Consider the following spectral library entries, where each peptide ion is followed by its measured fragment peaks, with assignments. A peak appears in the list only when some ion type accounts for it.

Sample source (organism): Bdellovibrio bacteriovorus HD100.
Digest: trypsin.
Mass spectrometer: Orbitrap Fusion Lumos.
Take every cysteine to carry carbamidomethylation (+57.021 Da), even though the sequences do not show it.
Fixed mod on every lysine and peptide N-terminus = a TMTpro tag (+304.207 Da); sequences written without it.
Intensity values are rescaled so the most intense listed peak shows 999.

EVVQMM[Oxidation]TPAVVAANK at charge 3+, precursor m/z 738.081
(268.165,346) <PAV internal>
(270.145,110) <TPA internal>
(305.214,258) <cleaved tag>
(367.235,155) <PAVV internal>
(434.258,170) <b1>
(451.320,406) <y1>
(533.324,374) <b2>
(565.362,561) <y2>
(632.393,583) <b3>
(636.399,730) <y3>
(707.436,923) <y4>
(760.451,999) <b4>
(806.505,471) <y5>
(891.492,550) <b5>
(905.579,109) <y6>
(1038.530,314) <b6>
(1073.672,160) <y8>
(1139.572,371) <b7>
Posterior probability: 99%

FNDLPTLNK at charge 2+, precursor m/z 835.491
(305.213,170) <cleaved tag>
(424.287,111) <a1>
(426.233,29) <PTLN internal>
(451.319,306) <y1>
(452.281,258) <b1>
(565.362,278) <y2>
(664.326,23) <b3-NH3>
(678.447,150) <y3>
(681.351,999) <b3>
(766.439,100) <a4>
(779.494,50) <y4>
(794.435,452) <b4>
(826.984,104) <precursor-NH3²⁺>
(827.480,148) <precursor-NH3²⁺ iso1>
(859.527,59) <y5-NH3>
(876.545,684) <y5>
(972.610,25) <y6-NH3>
(974.525,34) <b6-H2O>
(989.629,175) <y6>
(990.632,187) <y6 iso1>
(992.537,65) <b6>
(1104.658,28) <y7>
(1218.697,34) <y8>
Posterior probability: 99%